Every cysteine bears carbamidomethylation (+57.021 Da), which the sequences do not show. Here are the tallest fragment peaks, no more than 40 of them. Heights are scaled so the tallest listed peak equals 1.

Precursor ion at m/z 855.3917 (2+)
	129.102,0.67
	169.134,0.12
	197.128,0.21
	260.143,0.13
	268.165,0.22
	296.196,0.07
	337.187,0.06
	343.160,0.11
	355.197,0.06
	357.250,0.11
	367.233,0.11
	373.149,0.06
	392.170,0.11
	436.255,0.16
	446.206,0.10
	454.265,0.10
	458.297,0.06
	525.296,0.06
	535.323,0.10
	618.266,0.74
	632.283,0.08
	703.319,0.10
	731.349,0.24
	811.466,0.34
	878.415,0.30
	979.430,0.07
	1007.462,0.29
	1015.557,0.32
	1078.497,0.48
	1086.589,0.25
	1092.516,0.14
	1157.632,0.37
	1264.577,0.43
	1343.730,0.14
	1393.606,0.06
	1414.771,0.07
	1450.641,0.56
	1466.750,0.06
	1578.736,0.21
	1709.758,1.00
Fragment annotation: 260.143 [b2], 373.149 [int. GEW], 392.170 [y3], 446.206 [b4], 618.266 [y5], 632.283 [b5], 703.319 [b6], 731.349 [y6], 878.415 [y7], 979.430 [b8], 1007.462 [y8], 1078.497 [y9], 1092.516 [b9], 1264.577 [y10], 1393.606 [y11], 1450.641 [y12], 1578.736 [y13]
Proposed sequence: MKGEWAEFLPECGR
How sure: confident, 99%
Modifications: only the fixed ones
Monoisotopic mass: 1708.7701 Da
Error: -0.8 ppm
Explained intensity: 46%
Backbone bonds with an ion: 10 of 13
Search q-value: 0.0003
From protein: VWFA domain-containing protein (NEMVEDRAFT_v1g225879, A8DW18)
Taxon: Nematostella vectensis

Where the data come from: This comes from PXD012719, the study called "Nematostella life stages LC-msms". Biological source: Nematostella vectensis. The proteins had been digested by trypsin. Note that the instrument was Q Exactive. The software merged each recognised isotope cluster into one peak at charge 1.